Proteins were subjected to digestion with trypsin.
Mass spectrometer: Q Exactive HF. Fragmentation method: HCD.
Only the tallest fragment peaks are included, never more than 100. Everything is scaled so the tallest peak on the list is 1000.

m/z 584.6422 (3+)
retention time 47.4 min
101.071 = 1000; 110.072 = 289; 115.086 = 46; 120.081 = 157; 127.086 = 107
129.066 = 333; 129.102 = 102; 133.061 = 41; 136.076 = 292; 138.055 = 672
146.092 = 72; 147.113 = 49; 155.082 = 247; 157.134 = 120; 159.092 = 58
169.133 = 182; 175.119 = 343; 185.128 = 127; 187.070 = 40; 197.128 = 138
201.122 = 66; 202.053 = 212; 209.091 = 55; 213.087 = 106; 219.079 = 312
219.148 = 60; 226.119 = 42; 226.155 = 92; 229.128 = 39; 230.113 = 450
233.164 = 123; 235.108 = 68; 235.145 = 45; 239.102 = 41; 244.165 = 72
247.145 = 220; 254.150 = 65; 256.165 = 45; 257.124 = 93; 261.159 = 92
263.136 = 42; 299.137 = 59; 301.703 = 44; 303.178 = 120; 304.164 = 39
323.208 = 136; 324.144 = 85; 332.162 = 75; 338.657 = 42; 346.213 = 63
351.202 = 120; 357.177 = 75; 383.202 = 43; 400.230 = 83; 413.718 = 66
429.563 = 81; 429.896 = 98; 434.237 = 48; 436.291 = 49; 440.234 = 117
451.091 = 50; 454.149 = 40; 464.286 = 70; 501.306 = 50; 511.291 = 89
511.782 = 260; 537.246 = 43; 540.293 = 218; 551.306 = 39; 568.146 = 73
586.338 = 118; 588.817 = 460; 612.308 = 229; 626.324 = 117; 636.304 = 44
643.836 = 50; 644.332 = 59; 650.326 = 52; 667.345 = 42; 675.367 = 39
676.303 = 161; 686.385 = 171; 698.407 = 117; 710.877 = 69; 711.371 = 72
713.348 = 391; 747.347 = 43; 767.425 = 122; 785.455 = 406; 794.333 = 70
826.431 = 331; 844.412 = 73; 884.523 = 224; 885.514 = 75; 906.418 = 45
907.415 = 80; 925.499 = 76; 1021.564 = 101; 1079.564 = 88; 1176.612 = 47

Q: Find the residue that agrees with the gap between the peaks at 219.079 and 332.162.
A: The two peaks differ by 113.083; this matches leucine or isoleucine (L/I), residue mass 113.084.

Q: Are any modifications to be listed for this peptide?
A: Yes; oxidation on M2.

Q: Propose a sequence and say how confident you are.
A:
  AM(ox)LAAEQHVVTPALER: 0.99

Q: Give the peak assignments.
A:
  175.12 y1
  304.16 y2
  686.39 y6
  785.46 y7
  884.52 y8
  1021.56 y9
  511.29 y9^2+
  675.37 y12^2+
  710.88 y13^2+
  767.43 y14^2+
  219.08 b2
  332.16 b3
  155.08 b2-CH4SO
  667.35 b7-CH4SO
  101.07 Q immonium
  110.07 H immonium

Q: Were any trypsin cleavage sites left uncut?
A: There are none.